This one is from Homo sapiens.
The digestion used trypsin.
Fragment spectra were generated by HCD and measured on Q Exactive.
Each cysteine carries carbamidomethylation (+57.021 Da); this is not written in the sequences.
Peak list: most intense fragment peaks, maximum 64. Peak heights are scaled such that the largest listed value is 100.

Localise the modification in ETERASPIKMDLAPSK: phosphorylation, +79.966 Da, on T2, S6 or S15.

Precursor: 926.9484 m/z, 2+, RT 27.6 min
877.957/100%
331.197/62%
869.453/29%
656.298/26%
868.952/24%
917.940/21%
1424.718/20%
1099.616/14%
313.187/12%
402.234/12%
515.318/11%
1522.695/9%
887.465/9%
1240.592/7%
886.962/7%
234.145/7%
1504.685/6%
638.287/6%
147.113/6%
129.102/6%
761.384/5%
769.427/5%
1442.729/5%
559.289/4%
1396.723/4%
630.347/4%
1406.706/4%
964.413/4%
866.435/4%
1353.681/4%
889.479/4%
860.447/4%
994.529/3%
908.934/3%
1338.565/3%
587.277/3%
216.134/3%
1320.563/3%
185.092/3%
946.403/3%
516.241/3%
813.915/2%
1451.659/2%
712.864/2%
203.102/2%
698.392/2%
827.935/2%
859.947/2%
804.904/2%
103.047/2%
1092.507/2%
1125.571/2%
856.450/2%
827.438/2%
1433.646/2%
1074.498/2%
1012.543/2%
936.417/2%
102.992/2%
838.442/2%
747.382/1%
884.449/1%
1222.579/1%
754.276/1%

Modified at S6: ETERAS(ph)PIKMDLAPSK. With the modification on S6 there is a fit to b4 at 516.241, b5 at 587.277 and y13^2 at 747.382; with it on T2 there is not. Supporting ion data: y3 at 331.197, y4 at 402.234 and y10 at 1099.616. Fit: S6, not S15.

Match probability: 99%
Peaks accounted for:
precursor-H3PO4^2: 877.957
y3: 331.197
b6-H3PO4: 656.298
precursor-H2O^2: 917.940
b13-H3PO4: 1424.718
y10: 1099.616
y3-H2O: 313.187
y4: 402.234
y5: 515.318
b13: 1522.695
b11-H3PO4: 1240.592
y2: 234.145
b13-H2O: 1504.685
y1: 147.113
y1-H2O: 129.102
y7: 761.384
y6: 630.347
b8: 964.413
b8-H3PO4: 866.435
b12-H3PO4: 1353.681
y8: 889.479
b9-H3PO4: 994.529
b11: 1338.565
b5: 587.277
y2-H2O: 216.134
b11-H2O: 1320.563
PS internal: 185.092
b8-H2O: 946.403
b4: 516.241
b12: 1451.659
b13-H3PO4^2: 712.864
a2: 203.102
y13-H3PO4^2: 698.392
b15-H3PO4^2: 804.904
b9: 1092.507
b10-H3PO4: 1125.571
b12-H2O: 1433.646
b9-H2O: 1074.498
a8: 936.417
y13^2: 747.382
b6: 754.276